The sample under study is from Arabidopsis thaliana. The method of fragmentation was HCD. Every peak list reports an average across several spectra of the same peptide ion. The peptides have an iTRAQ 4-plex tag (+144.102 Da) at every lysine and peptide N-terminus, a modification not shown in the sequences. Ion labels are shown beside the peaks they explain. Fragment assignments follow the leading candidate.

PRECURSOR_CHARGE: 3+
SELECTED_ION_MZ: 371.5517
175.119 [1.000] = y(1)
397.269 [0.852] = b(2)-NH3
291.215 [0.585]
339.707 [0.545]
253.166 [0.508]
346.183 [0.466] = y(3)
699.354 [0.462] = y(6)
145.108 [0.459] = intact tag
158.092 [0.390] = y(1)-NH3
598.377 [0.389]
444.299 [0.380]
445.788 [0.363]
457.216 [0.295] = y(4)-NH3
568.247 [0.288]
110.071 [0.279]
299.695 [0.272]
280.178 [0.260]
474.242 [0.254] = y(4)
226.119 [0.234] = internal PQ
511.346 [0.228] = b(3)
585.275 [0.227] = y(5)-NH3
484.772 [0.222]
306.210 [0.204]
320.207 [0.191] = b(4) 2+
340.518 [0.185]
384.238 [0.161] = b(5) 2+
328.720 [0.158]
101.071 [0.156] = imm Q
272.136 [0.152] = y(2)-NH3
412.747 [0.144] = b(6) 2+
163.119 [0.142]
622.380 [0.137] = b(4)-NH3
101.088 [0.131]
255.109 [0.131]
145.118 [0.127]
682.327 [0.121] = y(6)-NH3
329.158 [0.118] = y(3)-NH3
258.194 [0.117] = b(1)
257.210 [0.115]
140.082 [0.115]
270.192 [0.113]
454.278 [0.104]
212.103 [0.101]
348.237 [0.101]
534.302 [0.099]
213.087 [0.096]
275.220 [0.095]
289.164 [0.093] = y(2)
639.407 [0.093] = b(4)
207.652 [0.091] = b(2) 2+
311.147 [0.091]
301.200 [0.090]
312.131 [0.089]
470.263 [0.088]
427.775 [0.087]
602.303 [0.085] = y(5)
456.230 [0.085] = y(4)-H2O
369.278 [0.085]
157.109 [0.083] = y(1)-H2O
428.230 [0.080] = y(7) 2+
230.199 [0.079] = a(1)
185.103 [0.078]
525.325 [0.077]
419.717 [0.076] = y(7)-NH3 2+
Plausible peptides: {"IRPQQGNR": "99%"}
Formula: C43[13C]3H81N18[15N]O13
Monoisotopic mass: 1111.6332 Da
Share of listed intensity explained: 50%
Backbone bonds with an ion: 7 of 7
From protein: NAD(P)H-quinone oxidoreductase subunit K, chloroplastic (ndhK, P56756)
Protein positions: 166-173
Taxon: Arabidopsis thaliana
Order not shown by the fragments: none